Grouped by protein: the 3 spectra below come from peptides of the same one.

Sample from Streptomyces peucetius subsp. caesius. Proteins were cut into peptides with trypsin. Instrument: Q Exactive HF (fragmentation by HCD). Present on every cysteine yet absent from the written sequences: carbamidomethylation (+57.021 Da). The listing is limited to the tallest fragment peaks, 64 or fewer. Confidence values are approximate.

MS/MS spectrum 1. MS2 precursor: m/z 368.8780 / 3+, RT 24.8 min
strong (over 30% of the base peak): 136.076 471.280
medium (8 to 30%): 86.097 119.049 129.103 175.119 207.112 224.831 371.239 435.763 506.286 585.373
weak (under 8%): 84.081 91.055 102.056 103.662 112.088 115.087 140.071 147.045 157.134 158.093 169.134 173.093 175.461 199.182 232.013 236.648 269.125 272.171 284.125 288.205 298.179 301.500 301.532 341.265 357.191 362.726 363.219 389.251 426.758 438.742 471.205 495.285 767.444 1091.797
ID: YAERPVTLR
Chance of being right: 0.99
Marked peaks: 86.097 L/I immonium | 102.056 E immonium | 112.088 R-NH3 immonium | 136.076 Y immonium | 158.093 y1-NH3 | 175.119 y1 | 207.112 a2 | 288.205 y2 | 298.179 internal-PVT | 357.191 internal-AER | 362.726 y6-NH3++ | 371.239 y6++ | 389.251 y3 | 426.758 y7-H2O++ | 435.763 y7++ | 471.280 y8++ | 585.373 y5

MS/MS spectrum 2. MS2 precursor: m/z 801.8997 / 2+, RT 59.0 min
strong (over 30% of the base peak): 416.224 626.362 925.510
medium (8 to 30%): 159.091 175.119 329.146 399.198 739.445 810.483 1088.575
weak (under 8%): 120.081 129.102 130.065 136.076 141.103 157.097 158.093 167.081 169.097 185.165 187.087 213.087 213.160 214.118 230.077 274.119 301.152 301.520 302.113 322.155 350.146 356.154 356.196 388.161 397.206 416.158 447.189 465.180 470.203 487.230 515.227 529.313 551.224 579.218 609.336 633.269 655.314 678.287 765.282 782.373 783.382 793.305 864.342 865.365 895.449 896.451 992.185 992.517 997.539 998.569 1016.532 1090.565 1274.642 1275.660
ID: VGGDWYDAIPLPGSR
Chance of being right: 0.99
Marked peaks: 129.102 a2 | 136.076 Y immonium | 157.097 b2 | 158.093 y1-NH3 | 159.091 W immonium | 175.119 y1 | 214.118 b3 | 230.077 internal-GGD | 274.119 internal-DW-CO | 301.152 a4 | 302.113 internal-DW | 329.146 b4 | 397.206 internal-DAIP | 399.198 y4-NH3 | 416.158 internal-GGDW | 416.224 y4 | 465.180 internal-DWY | 487.230 a5 | 515.227 b5 | 529.313 y5 | 609.336 y6-NH3 | 626.362 y6 | 678.287 b6 | 739.445 y7 | 793.305 b7 | 810.483 y8 | 864.342 b8 | 925.510 y9 | 1088.575 y10 | 1274.642 y11

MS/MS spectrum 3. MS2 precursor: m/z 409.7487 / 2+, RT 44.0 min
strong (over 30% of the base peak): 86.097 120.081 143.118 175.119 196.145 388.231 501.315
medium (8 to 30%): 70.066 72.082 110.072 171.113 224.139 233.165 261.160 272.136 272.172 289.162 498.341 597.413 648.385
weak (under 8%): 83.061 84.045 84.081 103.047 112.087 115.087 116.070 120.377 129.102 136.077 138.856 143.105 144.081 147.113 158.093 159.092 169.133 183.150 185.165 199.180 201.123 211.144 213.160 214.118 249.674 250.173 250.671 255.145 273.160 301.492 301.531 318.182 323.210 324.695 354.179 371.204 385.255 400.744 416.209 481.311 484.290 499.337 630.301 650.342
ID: GLFLVNR
Chance of being right: 0.99
Marked peaks: 72.082 V immonium | 86.097 L/I immonium | 112.087 R-NH3 immonium | 120.081 F immonium | 143.118 a2 | 158.093 y1-NH3 | 171.113 b2 | 175.119 y1 | 185.165 internal-LV-CO | 213.160 internal-LV | 214.118 internal-VN | 233.165 internal-LF-CO | 261.160 internal-LF | 272.136 y2-NH3 | 289.162 y2 | 318.182 b3 | 324.695 y5++ | 371.204 y3-NH3 | 388.231 y3 | 400.744 p-H2O++ | 484.290 y4-NH3 | 501.315 y4 | 648.385 y5

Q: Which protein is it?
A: SpoIIE family protein phosphatase (OGH68_23625, A0ABY6IDY9).

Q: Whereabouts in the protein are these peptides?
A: VGGDWYDAIPLPGSR (302-316), YAERPVTLR (561-569), GLFLVNR (602-608).

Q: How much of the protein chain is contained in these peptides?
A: covered=31; length=632 residues; coverage=5%